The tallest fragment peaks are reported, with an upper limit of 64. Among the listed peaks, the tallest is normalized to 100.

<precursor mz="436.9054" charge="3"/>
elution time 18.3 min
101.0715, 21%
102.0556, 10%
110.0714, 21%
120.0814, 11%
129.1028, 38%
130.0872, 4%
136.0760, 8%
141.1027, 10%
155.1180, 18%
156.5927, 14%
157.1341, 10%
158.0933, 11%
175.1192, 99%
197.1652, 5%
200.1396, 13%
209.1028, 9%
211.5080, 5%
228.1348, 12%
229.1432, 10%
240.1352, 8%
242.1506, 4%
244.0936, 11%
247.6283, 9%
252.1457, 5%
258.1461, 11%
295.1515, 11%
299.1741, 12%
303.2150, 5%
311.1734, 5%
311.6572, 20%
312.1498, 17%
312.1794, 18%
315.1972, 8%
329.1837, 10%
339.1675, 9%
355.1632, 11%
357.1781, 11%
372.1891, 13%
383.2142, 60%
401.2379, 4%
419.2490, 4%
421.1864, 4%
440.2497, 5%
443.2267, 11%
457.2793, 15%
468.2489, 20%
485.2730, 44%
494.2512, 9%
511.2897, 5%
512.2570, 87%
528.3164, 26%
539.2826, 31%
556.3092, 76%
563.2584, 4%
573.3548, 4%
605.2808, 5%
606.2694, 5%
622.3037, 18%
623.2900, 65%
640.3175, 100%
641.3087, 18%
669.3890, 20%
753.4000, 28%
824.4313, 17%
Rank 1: KENIAIQEAHR - 99%
Modified residues: none
Matched intensity: 82%
Organism: Clostridioides difficile
Measured neutral mass: 1307.694 Da
Order taken from the database: K1-E2
Identified fragments:
  640.3175 y5+
  175.1192 y1+
  512.2570 y4+
  556.3092 b5+
  623.2900 y5-NH3+
  383.2142 y3+
  485.2730 b4+
  539.2826 b5-NH3+
  753.4000 y6+
  528.3164 a5+
  110.0714 immonium H
  101.0715 immonium Q
  468.2489 b4-NH3+
  669.3890 b6+
  311.6572 y5-H2O++
  622.3037 y5-H2O+
  312.1794 y2+
  312.1498 y5-NH3++
  824.4313 y7+
  457.2793 a4+
  156.5927 y2++
  200.1396 internal NI-CO
  372.1891 b3+
  228.1348 internal NI
  299.1741 internal NIA
  258.1461 b2+
  158.0933 y1-NH3+
  244.0936 internal EN
  355.1632 b3-NH3+
  357.1781 internal ENI
  295.1515 y2-NH3+
  102.0556 immonium E
  209.1028 internal AH
  339.1675 internal ENI-H2O
  494.2512 y4-H2O+
  247.6283 y4-H2O++
  240.1352 b2-H2O+
  242.1506 internal IQ

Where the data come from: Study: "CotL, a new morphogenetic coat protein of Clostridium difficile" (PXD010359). Taxonomy: Clostridioides difficile 630. The study characterises CotL, a spore coat protein of Clostridioides difficile needed for assembly of the spore coat and exosporium. Shotgun proteomics of purified spores was used to identify spore proteins. Only one run, from strain 630 spores, is deposited here. Experimental condition: strain: 630; material: spores; extract: total spore proteins, urea 8 M. Digestion: trypsin. Measured on Q Exactive HF (HCD).